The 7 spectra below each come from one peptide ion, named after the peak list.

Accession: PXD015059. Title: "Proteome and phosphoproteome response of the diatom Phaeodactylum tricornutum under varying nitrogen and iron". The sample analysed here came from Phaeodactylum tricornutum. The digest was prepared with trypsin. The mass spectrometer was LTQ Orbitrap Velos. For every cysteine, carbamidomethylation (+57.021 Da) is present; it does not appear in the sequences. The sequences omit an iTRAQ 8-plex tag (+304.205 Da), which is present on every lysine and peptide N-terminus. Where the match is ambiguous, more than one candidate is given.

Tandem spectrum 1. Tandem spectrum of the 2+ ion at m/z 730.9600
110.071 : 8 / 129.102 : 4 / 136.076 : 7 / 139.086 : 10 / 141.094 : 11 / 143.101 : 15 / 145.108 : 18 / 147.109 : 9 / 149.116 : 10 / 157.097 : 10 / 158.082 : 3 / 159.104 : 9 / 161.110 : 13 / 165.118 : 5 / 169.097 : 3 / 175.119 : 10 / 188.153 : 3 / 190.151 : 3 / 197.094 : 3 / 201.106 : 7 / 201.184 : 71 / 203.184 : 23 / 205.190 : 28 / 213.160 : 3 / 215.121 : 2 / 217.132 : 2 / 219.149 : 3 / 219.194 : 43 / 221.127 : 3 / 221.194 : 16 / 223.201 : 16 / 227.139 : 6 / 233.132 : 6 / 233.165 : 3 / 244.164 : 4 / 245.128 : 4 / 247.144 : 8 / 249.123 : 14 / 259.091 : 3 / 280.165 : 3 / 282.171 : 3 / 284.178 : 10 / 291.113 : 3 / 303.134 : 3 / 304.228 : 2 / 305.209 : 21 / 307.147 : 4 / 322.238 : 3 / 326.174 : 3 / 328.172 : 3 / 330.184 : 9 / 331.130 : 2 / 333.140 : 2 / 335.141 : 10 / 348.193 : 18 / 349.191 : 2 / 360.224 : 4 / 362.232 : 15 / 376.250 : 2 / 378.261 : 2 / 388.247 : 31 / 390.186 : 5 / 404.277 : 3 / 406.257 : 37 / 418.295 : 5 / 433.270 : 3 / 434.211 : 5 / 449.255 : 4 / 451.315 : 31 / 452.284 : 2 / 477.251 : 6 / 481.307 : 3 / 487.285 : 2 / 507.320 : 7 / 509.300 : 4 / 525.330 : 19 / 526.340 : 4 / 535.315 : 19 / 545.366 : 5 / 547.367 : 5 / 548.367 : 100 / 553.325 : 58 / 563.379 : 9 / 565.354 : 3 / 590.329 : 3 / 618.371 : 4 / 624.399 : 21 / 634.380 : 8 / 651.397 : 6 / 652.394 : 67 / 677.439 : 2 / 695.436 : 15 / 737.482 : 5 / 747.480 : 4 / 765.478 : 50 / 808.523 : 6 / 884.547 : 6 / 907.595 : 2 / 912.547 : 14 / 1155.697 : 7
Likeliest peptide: TFVLFPK at M+1 - very strong, 99%
Modifications: only the fixed ones; Bond coverage: 6 of 6; Species: Phaeodactylum tricornutum; Order not fixed by the main ion series: none
Interpreted peaks:
451.315  y1
548.367  y2
695.436  y3
808.523  y4
907.595  y5
406.257  b1
553.325  b2
652.394  b3
765.478  b4
912.547  b5
535.315  b2-H2O
634.380  b3-H2O
378.261  a1
525.330  a2
624.399  a3
737.482  a4
884.547  a5
213.160  internal VL
217.132  internal FP-CO
219.149  internal FV-CO
245.128  internal FP
247.144  internal FV
360.224  internal FVL
305.209  tag ion

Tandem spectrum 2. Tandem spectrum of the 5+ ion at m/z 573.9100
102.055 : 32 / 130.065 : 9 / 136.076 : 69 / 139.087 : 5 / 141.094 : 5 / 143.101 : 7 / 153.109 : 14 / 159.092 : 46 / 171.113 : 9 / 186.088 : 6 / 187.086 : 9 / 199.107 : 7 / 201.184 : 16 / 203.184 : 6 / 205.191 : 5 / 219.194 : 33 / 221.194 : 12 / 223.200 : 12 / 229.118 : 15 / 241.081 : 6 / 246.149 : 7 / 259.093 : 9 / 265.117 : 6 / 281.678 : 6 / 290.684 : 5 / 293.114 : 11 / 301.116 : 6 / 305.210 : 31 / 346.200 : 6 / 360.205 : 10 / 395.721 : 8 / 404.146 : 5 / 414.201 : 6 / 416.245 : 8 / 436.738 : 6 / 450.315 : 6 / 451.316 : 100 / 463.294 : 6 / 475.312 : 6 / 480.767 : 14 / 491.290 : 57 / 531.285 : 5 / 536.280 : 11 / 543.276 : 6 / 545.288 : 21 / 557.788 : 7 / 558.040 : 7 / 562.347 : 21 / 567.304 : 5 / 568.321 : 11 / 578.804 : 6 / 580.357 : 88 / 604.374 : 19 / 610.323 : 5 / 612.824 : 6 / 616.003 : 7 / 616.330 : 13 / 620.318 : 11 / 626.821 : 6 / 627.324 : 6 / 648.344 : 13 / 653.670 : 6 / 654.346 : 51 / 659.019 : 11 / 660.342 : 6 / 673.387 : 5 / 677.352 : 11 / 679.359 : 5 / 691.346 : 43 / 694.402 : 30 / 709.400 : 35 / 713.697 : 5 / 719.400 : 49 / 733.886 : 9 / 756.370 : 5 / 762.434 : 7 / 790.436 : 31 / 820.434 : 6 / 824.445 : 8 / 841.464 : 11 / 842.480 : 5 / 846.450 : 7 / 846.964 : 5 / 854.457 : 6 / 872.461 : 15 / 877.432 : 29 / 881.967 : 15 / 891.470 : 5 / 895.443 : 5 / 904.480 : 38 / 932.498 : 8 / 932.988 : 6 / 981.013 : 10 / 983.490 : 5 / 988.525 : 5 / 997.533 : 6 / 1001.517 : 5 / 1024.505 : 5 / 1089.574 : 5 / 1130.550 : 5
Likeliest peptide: WLDANPTAEKEEYEEK at M+1 - very strong, 99%
Modifications: only the fixed ones; Bond coverage: 13 of 15; Species: Phaeodactylum tricornutum; Order not fixed by the main ion series: P6-T7, E9-K10
Interpreted peaks:
451.316  y1
580.357  y2
290.684  y2++
709.400  y3
872.461  y4
436.738  y4++
1130.550  y6
846.450  y8++
881.967  y9++
981.013  y11++
654.346  y11+++
491.290  b1
604.374  b2
719.400  b3
790.436  b4
904.480  b5
932.498  b11++
562.347  y2-H2O
281.678  y2-H2O++
346.200  y3-H2O++
854.457  y4-H2O
983.490  y5-H2O
463.294  a1
171.113  internal PT-CO
186.088  internal AN
199.107  internal PT
229.118  internal LD
241.081  internal EE-H2O
259.093  internal EE
265.117  internal EY-CO
293.114  internal EY
820.434  internal EKEE
102.055  imm E
136.076  imm Y
159.092  imm W
305.210  tag ion

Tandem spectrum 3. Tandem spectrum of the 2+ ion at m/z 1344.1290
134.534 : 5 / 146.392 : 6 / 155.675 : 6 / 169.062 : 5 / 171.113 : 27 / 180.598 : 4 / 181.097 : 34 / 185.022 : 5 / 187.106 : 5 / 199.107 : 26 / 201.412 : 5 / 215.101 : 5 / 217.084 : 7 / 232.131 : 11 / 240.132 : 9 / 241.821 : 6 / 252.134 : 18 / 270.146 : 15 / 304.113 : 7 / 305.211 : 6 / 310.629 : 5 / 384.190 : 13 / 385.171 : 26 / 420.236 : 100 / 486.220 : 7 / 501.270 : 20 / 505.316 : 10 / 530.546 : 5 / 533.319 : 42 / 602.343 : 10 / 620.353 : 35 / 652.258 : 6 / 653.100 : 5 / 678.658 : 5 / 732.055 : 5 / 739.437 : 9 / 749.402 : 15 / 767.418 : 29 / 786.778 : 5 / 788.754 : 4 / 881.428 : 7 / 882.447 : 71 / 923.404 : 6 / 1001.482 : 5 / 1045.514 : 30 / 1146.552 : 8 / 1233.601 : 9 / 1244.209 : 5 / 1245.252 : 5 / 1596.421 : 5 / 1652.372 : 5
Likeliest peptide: DISFN(+0.98)YTSTDTSDFSVTPTANV - strong, 90%
Modifications: deamidation on N5; Bond coverage: 10 of 21; Species: Phaeodactylum tricornutum; Order not fixed by the main ion series: T9-T17, P18-A20, N21-V22
Interpreted peaks:
232.131  y2
501.270  y5
420.236  b1
533.319  b2
620.353  b3
767.418  b4
882.447  b5
1045.514  b6
1146.552  b7
1233.601  b8
215.101  y2-NH3
602.343  b3-H2O
749.402  b4-H2O
171.113  internal TP-CO
181.097  internal TP-H2O
187.106  internal SV
199.107  internal TP
252.134  internal PTA-H2O
270.146  internal PTA
304.113  internal STD
305.211  tag ion

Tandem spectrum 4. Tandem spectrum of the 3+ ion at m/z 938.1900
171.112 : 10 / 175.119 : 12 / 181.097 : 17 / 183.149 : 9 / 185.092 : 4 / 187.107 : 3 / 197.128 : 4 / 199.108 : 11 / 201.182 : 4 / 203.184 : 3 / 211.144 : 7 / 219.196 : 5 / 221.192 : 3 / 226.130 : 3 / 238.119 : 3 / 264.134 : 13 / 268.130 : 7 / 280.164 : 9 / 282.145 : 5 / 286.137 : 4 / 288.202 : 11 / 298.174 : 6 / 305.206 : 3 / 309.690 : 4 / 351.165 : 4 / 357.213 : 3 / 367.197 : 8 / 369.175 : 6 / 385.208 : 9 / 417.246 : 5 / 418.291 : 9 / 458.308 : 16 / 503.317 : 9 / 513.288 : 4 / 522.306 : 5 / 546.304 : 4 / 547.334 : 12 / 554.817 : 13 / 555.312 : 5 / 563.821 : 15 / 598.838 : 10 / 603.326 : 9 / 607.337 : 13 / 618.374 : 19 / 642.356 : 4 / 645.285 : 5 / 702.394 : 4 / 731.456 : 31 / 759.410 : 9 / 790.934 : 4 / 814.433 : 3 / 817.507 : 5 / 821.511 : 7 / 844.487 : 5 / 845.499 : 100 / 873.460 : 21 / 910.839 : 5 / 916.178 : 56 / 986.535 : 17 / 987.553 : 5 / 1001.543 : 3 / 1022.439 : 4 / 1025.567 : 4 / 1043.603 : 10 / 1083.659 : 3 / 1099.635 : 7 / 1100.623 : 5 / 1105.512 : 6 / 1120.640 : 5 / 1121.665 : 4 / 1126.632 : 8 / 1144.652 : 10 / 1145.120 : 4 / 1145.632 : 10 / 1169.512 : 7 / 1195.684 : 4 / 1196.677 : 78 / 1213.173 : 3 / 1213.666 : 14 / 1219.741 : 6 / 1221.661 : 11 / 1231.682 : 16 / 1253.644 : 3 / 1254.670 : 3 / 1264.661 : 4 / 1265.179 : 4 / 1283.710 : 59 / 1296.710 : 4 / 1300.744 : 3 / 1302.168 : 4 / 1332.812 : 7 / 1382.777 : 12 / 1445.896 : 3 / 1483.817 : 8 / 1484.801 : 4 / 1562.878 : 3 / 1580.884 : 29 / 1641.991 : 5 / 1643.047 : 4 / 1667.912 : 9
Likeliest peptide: LEALNPTTSPTVSPLLNGVWELR at M+1 - very strong, 99%
Modifications: only the fixed ones; Bond coverage: 21 of 22; Species: Phaeodactylum tricornutum; Order not fixed by the main ion series: P6-T7
Interpreted peaks:
175.119  y1
288.202  y2
417.246  y3
603.326  y4
702.394  y5
759.410  y6
873.460  y7
986.535  y8
1099.635  y9
1196.677  y10
598.838  y10++
1283.710  y11
642.356  y11++
1382.777  y12
1483.817  y13
1580.884  y14
790.934  y14++
1667.912  y15
418.291  b1
547.334  b2
618.374  b3
731.456  b4
845.499  b5
1043.603  b7
1144.652  b8
1231.682  b9
1562.878  y14-H2O
1126.632  b8-H2O
1213.666  b9-H2O
817.507  a5
171.112  internal PT-CO
181.097  internal PT-H2O
183.149  internal PL-CO
185.092  internal SP
187.107  internal VS
199.108  internal PT
211.144  internal PL
268.130  internal TSP-H2O
280.164  internal PTV-H2O
286.137  internal TSP
298.174  internal PTV
385.208  internal SPTV

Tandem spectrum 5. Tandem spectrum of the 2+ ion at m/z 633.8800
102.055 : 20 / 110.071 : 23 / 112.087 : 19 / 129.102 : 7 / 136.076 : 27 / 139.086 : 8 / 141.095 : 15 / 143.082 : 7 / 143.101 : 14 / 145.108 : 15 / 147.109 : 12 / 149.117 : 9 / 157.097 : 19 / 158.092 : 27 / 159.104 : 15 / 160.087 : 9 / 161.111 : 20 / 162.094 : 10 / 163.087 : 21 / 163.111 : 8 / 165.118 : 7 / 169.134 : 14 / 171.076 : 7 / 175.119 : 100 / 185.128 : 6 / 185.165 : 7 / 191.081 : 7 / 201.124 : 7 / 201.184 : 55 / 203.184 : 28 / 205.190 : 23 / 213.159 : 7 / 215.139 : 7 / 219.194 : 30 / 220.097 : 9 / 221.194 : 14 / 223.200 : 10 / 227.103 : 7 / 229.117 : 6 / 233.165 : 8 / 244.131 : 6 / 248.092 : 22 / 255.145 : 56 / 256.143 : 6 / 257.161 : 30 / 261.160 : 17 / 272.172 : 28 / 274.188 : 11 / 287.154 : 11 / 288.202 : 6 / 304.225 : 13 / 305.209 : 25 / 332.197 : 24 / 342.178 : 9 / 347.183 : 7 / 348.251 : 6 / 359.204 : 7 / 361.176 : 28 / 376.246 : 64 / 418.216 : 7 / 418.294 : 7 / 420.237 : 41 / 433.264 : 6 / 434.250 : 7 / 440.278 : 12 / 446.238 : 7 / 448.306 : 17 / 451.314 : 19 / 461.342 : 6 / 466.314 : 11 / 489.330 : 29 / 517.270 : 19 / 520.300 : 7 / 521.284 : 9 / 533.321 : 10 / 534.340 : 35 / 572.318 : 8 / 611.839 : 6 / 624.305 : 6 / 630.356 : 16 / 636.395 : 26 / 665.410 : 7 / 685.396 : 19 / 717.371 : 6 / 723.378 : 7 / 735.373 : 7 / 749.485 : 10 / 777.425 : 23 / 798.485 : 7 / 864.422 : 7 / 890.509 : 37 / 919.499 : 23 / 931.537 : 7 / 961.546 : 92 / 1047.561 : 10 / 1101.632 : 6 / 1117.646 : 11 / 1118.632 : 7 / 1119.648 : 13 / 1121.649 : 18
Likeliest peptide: ALFLASSPR at M+1 - very strong, 99%
Modifications: only the fixed ones; Bond coverage: 8 of 8; Species: Phaeodactylum tricornutum; Order not fixed by the main ion series: none
Interpreted peaks:
175.119  y1
272.172  y2
359.204  y3
446.238  y4
517.270  y5
630.356  y6
777.425  y7
890.509  y8
376.246  b1
489.330  b2
636.395  b3
749.485  b4
158.092  y1-NH3
255.145  y2-NH3
342.178  y3-NH3
348.251  a1
461.342  a2
332.197  internal FLA
112.087  imm R-NH3

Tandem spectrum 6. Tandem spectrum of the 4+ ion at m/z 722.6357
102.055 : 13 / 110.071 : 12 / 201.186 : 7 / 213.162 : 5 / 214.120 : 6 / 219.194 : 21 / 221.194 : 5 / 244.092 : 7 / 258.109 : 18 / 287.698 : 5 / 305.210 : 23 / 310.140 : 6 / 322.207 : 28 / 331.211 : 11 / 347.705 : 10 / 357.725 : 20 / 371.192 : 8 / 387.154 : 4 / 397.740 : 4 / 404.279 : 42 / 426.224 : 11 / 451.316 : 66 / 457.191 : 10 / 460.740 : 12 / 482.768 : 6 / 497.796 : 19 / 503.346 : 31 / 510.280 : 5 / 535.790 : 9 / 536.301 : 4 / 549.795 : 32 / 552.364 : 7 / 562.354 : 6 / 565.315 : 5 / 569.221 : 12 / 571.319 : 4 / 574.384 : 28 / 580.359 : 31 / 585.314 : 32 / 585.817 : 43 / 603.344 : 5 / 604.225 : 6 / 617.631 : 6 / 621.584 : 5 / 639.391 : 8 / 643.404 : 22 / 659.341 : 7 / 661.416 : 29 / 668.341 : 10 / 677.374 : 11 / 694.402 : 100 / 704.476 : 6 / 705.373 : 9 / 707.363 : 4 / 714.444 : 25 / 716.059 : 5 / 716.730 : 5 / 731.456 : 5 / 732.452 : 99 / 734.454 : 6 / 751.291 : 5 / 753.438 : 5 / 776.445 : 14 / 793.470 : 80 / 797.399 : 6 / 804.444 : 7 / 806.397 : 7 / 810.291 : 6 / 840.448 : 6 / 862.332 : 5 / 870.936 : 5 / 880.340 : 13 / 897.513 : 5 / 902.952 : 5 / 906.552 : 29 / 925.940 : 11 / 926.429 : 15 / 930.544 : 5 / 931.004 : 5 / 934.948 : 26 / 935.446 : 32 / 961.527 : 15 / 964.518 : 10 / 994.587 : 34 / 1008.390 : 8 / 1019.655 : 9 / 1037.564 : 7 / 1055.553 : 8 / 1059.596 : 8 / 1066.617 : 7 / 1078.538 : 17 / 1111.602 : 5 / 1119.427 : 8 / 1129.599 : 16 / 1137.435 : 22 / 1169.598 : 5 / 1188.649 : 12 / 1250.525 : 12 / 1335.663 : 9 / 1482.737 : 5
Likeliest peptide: VVASAPTEEM(+15.99)FEQELIVNQ(+0.98)K - very strong, 99%
Modifications: oxidation on M10 and deamidation on Q19; Bond coverage: 14 of 19; Species: Phaeodactylum tricornutum; Order not fixed by the main ion series: P6-T7, E9-M10, E12-L15
Interpreted peaks:
451.316  y1
580.359  y2
694.402  y3
347.705  y3++
793.470  y4
906.552  y5
1078.538  y15++
404.279  b1
503.346  b2
574.384  b3
661.416  b4
732.452  b5
930.544  b7
1059.596  b8
1335.663  b10
1482.737  b11
677.374  y3-NH3
776.445  y4-NH3
643.404  b4-H2O
714.444  b5-H2O
214.120  internal VN
244.092  internal NQ(+0.98)
258.109  internal EQ
371.192  internal QEL
457.191  internal PTEE
604.225  internal PTEEM(+15.99)
751.291  internal PTEEM(+15.99)F
102.055  imm E
305.210  tag ion

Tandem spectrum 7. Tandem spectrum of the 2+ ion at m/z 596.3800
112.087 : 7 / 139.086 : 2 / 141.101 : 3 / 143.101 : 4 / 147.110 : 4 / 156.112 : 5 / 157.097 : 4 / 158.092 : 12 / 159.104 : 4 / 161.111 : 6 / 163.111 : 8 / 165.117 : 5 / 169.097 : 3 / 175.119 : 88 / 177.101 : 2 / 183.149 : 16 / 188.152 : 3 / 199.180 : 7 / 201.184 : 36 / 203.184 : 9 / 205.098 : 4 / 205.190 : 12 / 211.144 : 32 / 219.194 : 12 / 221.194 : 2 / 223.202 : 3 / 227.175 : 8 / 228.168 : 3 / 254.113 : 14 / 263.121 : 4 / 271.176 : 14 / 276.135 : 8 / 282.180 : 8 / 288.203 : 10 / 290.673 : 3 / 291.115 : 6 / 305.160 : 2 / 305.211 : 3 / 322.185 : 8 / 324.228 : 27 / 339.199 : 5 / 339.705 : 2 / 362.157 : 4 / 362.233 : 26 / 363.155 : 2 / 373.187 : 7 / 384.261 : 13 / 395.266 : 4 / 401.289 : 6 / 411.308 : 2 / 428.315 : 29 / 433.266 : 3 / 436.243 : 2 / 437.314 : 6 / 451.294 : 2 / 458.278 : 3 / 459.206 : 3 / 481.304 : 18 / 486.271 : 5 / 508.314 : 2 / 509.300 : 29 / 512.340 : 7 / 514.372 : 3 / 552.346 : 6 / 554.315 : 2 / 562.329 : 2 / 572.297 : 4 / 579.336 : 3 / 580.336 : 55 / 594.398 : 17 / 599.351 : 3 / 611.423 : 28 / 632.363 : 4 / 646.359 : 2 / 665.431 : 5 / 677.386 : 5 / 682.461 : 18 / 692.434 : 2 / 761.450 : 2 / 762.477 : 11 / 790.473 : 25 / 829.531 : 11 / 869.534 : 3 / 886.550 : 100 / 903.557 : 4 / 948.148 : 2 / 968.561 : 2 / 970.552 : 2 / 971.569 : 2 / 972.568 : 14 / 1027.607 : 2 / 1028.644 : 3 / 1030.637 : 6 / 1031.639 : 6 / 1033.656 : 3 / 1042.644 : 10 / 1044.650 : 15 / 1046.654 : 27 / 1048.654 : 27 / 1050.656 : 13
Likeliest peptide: GFAPLLLR at M+1 - very strong, 99%
Modifications: only the fixed ones; Bond coverage: 7 of 7; Species: Phaeodactylum tricornutum; Order not fixed by the main ion series: none
Interpreted peaks:
175.119  y1
288.203  y2
401.289  y3
514.372  y4
611.423  y5
682.461  y6
829.531  y7
362.233  b1
509.300  b2
580.336  b3
677.386  b4
790.473  b5
903.557  b6
158.092  y1-NH3
271.176  y2-NH3
384.261  y3-NH3
594.398  y5-NH3
665.431  y6-NH3
562.329  b3-H2O
481.304  a2
552.346  a3
762.477  a5
282.180  internal APL
324.228  internal PLL
395.266  internal APLL
437.314  internal PLLL
112.087  imm R-NH3
305.211  tag ion